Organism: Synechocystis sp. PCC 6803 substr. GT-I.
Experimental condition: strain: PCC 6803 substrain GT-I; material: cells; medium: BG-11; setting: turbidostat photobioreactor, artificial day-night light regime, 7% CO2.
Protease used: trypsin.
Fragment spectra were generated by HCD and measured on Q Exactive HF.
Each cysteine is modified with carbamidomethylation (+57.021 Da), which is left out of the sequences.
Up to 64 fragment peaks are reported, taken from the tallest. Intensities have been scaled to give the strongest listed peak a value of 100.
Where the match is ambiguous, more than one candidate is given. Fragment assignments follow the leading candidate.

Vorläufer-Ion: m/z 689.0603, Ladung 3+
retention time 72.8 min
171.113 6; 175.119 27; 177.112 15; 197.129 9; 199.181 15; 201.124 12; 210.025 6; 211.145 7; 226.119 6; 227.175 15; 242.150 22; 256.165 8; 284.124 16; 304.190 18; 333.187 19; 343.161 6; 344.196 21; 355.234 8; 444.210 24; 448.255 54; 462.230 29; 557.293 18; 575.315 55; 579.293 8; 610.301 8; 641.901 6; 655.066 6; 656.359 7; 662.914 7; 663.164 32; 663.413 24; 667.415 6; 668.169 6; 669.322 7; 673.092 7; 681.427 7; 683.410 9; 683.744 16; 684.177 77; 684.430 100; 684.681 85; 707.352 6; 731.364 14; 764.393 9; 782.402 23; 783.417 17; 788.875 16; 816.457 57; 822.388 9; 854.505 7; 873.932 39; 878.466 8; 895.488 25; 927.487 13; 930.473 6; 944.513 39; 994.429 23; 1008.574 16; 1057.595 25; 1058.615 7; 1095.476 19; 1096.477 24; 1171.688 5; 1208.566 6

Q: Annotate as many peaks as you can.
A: 175.119 (y1 +R) | 333.187 (y3 +SA) | 462.230 (y4 +E) | 575.315 (y5 +L) | 816.457 (y7 +QL) | 944.513 (y8 +Q) | 1057.595 (y9 +L) | 343.161 (b3 +LND) | 669.322 (b6 +PQT) | 782.402 (b7 +I) | 895.488 (b8 +I) | 1008.574 (b9 +L) | 927.487 (y8-NH3) | 764.393 (b7-H2O) | 878.466 (b8-NH3) | 355.234 (int. LLQ)

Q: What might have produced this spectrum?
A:
#1 LNDPQTIILLQQLLESAR, near certain

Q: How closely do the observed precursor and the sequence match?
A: Theory gives m/z 689.0599; the error is then +0.6 ppm.

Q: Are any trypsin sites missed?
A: No missed sites.